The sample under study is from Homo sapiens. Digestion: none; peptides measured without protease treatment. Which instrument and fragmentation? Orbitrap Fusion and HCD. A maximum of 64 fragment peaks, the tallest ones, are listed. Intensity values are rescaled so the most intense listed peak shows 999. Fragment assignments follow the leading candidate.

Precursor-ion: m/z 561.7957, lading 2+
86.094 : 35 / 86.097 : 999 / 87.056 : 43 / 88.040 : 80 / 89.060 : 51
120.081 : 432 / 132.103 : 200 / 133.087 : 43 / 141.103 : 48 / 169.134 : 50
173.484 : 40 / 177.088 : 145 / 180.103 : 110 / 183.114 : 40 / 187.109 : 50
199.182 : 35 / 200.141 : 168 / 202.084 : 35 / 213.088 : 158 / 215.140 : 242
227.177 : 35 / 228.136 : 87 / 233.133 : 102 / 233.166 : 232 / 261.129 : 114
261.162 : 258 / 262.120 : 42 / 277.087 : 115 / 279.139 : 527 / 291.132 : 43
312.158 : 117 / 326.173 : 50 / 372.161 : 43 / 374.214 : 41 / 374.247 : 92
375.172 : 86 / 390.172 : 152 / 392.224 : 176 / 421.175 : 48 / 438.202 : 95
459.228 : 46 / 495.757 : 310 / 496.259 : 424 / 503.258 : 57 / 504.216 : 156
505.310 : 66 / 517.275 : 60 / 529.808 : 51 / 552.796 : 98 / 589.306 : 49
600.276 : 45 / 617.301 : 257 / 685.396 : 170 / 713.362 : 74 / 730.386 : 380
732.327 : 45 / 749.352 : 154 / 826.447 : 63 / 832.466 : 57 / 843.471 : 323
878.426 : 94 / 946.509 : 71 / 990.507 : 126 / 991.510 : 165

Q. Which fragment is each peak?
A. imm L/I 86.10; imm F 120.08; b2 261.16; a2 233.17; b6 685.40; y7 749.35; y2 177.09; internal PDV 312.16; p-H2O^2 552.80; y4 438.20; b3 374.25; imm D 88.04; b8 946.51; b7 832.47; internal LPD 326.17; y4-NH3 421.18; internal PDVF 459.23; y7-NH3 732.33; imm N 87.06; y3 291.13

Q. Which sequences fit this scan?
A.
* FLLPDVFNSA | very high

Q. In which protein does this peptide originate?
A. SWI/SNF-related matrix-associated actin-dependent regulator of chromatin subfamily A member 5 (SMARCA5, O60264), residues 353 to 362 (shared; other genes: 1).

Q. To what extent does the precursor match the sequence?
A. Theoretical m/z = 561.7951, thus error = +1.0 ppm.

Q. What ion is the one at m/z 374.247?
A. You are looking at b3 at m/z 374.247, which corresponds to the first 3 residues (FLL), charge 1+.